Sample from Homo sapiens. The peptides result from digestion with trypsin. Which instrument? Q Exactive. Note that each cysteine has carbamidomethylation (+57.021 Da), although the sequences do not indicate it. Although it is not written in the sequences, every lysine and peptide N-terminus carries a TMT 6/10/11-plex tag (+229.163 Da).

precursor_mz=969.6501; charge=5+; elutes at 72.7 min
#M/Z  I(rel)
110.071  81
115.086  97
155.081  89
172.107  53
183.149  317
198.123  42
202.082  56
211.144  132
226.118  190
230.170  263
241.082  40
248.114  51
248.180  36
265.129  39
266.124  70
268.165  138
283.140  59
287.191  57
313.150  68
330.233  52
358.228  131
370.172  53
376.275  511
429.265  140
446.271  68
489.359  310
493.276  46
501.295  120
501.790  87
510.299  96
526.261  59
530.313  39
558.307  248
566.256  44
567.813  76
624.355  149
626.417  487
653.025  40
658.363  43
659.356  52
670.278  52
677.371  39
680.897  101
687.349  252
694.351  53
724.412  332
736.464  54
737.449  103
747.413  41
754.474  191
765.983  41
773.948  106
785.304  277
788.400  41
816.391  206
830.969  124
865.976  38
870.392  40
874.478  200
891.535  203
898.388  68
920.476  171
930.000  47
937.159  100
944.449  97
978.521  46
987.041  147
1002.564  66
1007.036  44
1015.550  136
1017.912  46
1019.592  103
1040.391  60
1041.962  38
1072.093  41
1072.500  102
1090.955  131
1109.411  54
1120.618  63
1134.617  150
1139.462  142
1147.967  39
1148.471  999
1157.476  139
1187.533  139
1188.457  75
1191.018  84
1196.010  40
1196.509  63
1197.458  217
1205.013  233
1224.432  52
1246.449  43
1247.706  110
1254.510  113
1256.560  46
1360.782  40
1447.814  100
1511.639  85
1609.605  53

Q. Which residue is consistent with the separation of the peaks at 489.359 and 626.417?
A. The difference is 137.058, which corresponds to histidine (H), residue mass 137.059.

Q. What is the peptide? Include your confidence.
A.
1. GAAEEEQQDS[Phospho]GS[Phospho]EPRGDEDDIPLGPQSNVSLLDQHQHLK: 0.99

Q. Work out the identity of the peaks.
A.
376.28 → y1
489.36 → y2
626.42 → y3
754.47 → y4
891.54 → y5
446.27 → y5(2+)
1019.59 → y6
510.30 → y6(2+)
1134.62 → y7
567.81 → y7(2+)
1247.71 → y8
624.36 → y8(2+)
1360.78 → y9
680.90 → y9(2+)
1447.81 → y10
724.41 → y10(2+)
773.95 → y11(2+)
830.97 → y12(2+)
874.48 → y13(2+)
987.04 → y15(2+)
658.36 → y15(3+)
1015.55 → y16(2+)
677.37 → y16(3+)
1072.09 → y17(2+)
1120.62 → y18(2+)
747.41 → y18(3+)
287.19 → b1
358.23 → b2
429.27 → b3
558.31 → b4
687.35 → b5
816.39 → b6
944.45 → b7
1072.50 → b8
1187.53 → b9
1246.45 → b20(2+)
736.46 → y4-H2O
737.45 → y4-NH3
1002.56 → y6-NH3
501.79 → y6-NH3(2+)
865.98 → y13-NH3(2+)
930.00 → y14-NH3(2+)
978.52 → y15-NH3(2+)
1007.04 → y16-NH3(2+)
1256.56 → b10-H3PO4
1609.61 → b13-H3PO4
1017.91 → b17-H3PO4(2+)
1197.46 → b20-H3PO4(2+)
330.23 → a2
530.31 → a4
659.36 → a5
788.40 → a6
155.08 → internal GP
183.15 → internal IP-CO
198.12 → internal PQ-CO
202.08 → internal SN
211.14 → internal IP
226.12 → internal PQ
266.12 → internal QH
268.17 → internal PLG
283.14 → internal GPQ
313.15 → internal PQS
370.17 → internal GPQS
493.28 → internal PLGPQ
526.26 → internal PQSNV
670.28 → internal PRGDED
110.07 → immonium H
230.17 → tag ion

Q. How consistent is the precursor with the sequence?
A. Theoretical m/z 969.6476; mass error +2.6 ppm.